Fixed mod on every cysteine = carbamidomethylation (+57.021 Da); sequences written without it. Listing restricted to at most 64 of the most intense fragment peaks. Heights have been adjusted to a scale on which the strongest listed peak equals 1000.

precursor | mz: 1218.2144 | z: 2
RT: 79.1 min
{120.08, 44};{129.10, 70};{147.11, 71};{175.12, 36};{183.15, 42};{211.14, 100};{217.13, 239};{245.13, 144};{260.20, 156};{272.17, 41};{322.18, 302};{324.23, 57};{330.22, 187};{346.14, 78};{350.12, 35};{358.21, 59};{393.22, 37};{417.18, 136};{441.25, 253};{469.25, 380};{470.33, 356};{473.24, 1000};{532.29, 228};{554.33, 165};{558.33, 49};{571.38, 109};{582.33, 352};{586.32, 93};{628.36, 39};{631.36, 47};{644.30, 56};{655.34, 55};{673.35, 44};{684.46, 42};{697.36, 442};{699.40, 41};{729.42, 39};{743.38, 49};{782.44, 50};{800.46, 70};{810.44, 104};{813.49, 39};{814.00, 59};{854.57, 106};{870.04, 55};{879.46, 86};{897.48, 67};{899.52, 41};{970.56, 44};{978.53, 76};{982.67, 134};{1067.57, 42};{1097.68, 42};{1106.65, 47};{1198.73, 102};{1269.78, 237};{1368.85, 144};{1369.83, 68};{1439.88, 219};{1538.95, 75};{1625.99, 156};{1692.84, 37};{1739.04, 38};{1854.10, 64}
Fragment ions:
ion	m/z
y1 +K	147.11
y2 +I	260.20
y4 +PI	470.33
y5 +T	571.38
y6 +L	684.46
y8 +GL	854.57
y9 +K	982.67
y11 +TD	1198.73
y12 +A	1269.78
y13 +V	1368.85
y14 +A	1439.88
y15 +V	1538.95
y16 +S	1625.99
y16²⁺	813.49
y17²⁺ +I	870.04
y18 +D	1854.10
b3 +[Gln->pyro-Glu]-QLP	322.18
b4 +F	469.25
b5 +I	582.33
b6 +D	697.36
b7 +I	810.44
b8 +S	897.48
b10 +VA	1067.57
y1-H2O	129.10
b8-H2O	879.46
b9-H2O	978.53
a4	441.25
a5	554.33
a7	782.44
int LP-CO	183.15
int LP	211.14
int PF-CO	217.13
int PF	245.13
int PII	324.23
int LPF	358.21
int PFID	473.24
int PFIDI	586.32
int PFIDIS	673.35
Imm-F	120.08
y16²⁺+i	814.00
Top candidate: [Gln->pyro-Glu]-QLPFIDISVAVATDKGLLTPIIK, probability 0.99
Mods: cyclisation to pyroglutamate on the N-terminus
Formula: C115H191N25O32
Monoisotopic mass: 2434.4087 Da
Mass error: +2.3 ppm
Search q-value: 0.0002
Source protein: Pyruvate dehydrogenase protein X component, mitochondrial (PDHX, O00330)
Residues: 357-379
Neutral mass: 2434.414 Da

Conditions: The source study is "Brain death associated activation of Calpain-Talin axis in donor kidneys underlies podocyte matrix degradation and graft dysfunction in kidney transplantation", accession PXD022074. The sample material stems from Homo sapiens. Experimental condition: run type: fraction series; material: kidney cortex biopsy, pooled; fraction: gel slice 13. Digestion was done with trypsin. Acquired on Q Exactive HF.